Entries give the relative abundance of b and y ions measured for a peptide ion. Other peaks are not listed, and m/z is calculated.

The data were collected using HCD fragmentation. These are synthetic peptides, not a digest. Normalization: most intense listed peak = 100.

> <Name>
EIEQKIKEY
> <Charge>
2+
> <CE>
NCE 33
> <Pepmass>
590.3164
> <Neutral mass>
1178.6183
182.081:86.6 <y1>,243.134:58.2 <b2>,311.124:17.9 <y2>,372.177:10.4 <b3>,404.732:9.0 <y6²⁺>,439.219:100.0 <y3>,
469.253:23.9 <y7²⁺>,499.779:43.3 <b8²⁺>,525.795:25.4 <y8²⁺>,552.303:40.3 <y4>,628.330:10.4 <b5>,680.398:68.7 <y5>,
741.414:46.3 <b6>,808.456:29.9 <y6>,869.509:10.4 <b7>,937.499:97.0 <y7>,998.552:10.4 <b8>

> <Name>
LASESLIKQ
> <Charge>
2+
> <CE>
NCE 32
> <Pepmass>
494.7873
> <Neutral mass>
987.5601
147.076:32.0 <y1>,185.128:66.0 <b2>,272.160:9.0 <b3>,275.171:95.0 <y2>,388.255:31.0 <y3>,401.203:3.0 <b4>,
438.245:5.0 <y8²⁺>,488.235:13.0 <b5>,501.340:8.0 <y4>,588.372:41.0 <y5>,601.319:11.0 <b6>,717.414:13.0 <y6>,
804.446:84.0 <y7>,875.483:100.0 <y8>

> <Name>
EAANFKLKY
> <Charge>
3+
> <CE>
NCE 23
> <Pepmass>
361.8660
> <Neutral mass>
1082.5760
182.081:10.0 <y1>,276.181:3.0 <y4²⁺>,310.176:3.0 <y2>,349.715:30.0 <y5²⁺>,406.737:40.0 <y6²⁺>,423.260:10.0 <y3>,
442.255:100.0 <y7²⁺>,451.758:6.0 <b8²⁺>,477.774:24.0 <y8²⁺>,551.355:5.0 <y4>,698.424:6.0 <y5>,812.466:2.0 <y6>

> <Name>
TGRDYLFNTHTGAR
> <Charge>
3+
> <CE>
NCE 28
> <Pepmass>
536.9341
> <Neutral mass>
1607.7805
175.119:13.6 <y1>,271.146:50.0 <y5²⁺>,303.178:31.8 <y3>,321.670:31.8 <y6²⁺>,353.680:4.5 <b6²⁺>,378.691:22.7 <y7²⁺>,
404.225:100.0 <y4>,427.214:4.5 <b7²⁺>,430.204:9.1 <b4>,452.225:18.2 <y8²⁺>,484.235:18.2 <b8²⁺>,508.767:4.5 <y9²⁺>,
534.759:18.2 <b9²⁺>,541.284:90.9 <y5>,590.299:9.1 <y10²⁺>,593.268:18.2 <b5>,603.289:22.7 <b10²⁺>,642.332:40.9 <y6>,
647.812:4.5 <y11²⁺>,653.812:18.2 <b11²⁺>,706.352:68.2 <b6>,717.842:9.1 <b13²⁺>,756.375:36.4 <y7>,853.420:36.4 <b7>,
903.443:13.6 <y8>,967.463:27.3 <b8>,1068.511:22.7 <b9>

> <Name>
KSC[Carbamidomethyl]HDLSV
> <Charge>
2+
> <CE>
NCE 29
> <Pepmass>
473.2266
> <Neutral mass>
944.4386
118.086:26.0 <y1>,205.118:100.0 <y2>,314.629:100.0 <b5²⁺>,371.171:52.0 <b6²⁺>,414.687:84.0 <b7²⁺>,513.224:14.0 <b4>,
570.288:9.0 <y5>,628.251:97.0 <b5>,741.335:70.0 <b6>,817.351:17.0 <y7>,828.367:33.0 <b7>

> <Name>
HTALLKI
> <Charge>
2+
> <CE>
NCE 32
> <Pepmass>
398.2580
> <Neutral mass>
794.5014
132.102:26.0 <y1>,239.114:61.0 <b2>,260.197:37.0 <y2>,310.151:41.0 <b3>,332.711:11.0 <b6²⁺>,373.281:5.0 <y3>,
423.235:100.0 <b4>,486.365:2.0 <y4>,536.319:38.0 <b5>,557.402:4.0 <y5>,658.450:5.0 <y6>,664.414:7.0 <b6>

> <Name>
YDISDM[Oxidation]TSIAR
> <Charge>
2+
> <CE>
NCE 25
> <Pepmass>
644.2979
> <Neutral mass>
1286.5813
175.119:7.0 <y1>,246.156:11.0 <y2>,279.098:52.0 <b2>,359.240:5.0 <y3>,392.182:15.0 <b3>,405.195:2.0 <y7²⁺>,
446.272:10.0 <y4>,448.711:6.0 <y8²⁺>,479.214:7.0 <b4>,505.253:49.0 <y9²⁺>,547.320:12.0 <y5>,562.766:3.0 <y10²⁺>,
594.241:3.0 <b5>,694.355:14.0 <y6>,741.276:1.0 <b6>,809.382:30.0 <y7>,842.324:1.0 <b7>,896.414:100.0 <y8>,
1009.498:25.0 <y9>,1124.525:12.0 <y10>

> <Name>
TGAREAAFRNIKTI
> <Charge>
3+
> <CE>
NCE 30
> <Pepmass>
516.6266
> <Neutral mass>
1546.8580
132.102:9.0 <y1>,233.150:22.0 <y2>,361.245:1.0 <y3>,480.754:2.0 <b9²⁺>,515.257:2.0 <b5>,537.776:5.0 <b10²⁺>,
594.318:12.0 <b11²⁺>,657.331:1.0 <b7>,658.365:100.0 <b12²⁺>,695.402:2.0 <y12²⁺>,708.889:9.0 <b13²⁺>

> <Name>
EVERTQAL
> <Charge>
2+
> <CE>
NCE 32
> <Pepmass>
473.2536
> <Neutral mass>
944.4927
132.102:84.0 <y1>,203.139:42.0 <y2>,229.118:9.0 <b2>,372.188:1.0 <b6²⁺>,514.262:7.0 <b4>,588.346:29.0 <y5>,
717.389:100.0 <y6>,743.368:30.0 <b6>,814.405:19.0 <b7>,816.457:10.0 <y7>

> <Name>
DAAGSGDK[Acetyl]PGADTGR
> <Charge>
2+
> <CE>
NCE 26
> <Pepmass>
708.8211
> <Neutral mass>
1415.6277
187.071:11.0 <b2>,232.140:3.0 <y2>,258.108:8.0 <b3>,315.130:5.0 <b4>,333.188:8.0 <y3>,402.162:7.0 <b5>,
422.220:3.0 <y8²⁺>,448.215:7.0 <y4>,459.183:2.0 <b6>,508.244:2.0 <y10²⁺>,519.252:2.0 <y5>,551.760:6.0 <y11²⁺>,
574.210:4.0 <b7>,576.274:5.0 <y6>,580.271:15.0 <y12²⁺>,615.789:20.0 <y13²⁺>,651.308:1.0 <y14²⁺>,673.326:100.0 <y7>,
744.316:16.0 <b8>,843.432:14.0 <y8>,958.459:8.0 <y9>,969.427:2.0 <b11>,1015.480:24.0 <y10>,1102.512:11.0 <y11>,
1159.534:15.0 <y12>,1230.571:3.0 <y13>

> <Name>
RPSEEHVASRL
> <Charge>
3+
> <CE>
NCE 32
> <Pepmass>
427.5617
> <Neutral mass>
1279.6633
254.161:5.0 <b2>,341.193:3.0 <b3>,341.703:12.0 <y6²⁺>,368.672:61.0 <b6²⁺>,375.235:11.0 <y3>,406.225:4.0 <y7²⁺>,
418.206:6.0 <b7²⁺>,446.272:100.0 <y4>,453.725:2.0 <b8²⁺>,470.236:25.0 <b4>,497.241:1.0 <b9²⁺>,514.262:3.0 <y9²⁺>,
545.341:73.0 <y5>,562.788:7.0 <y10²⁺>,599.278:94.0 <b5>,682.399:8.0 <y6>,736.337:31.0 <b6>,811.442:2.0 <y7>,
1124.569:2.0 <y10>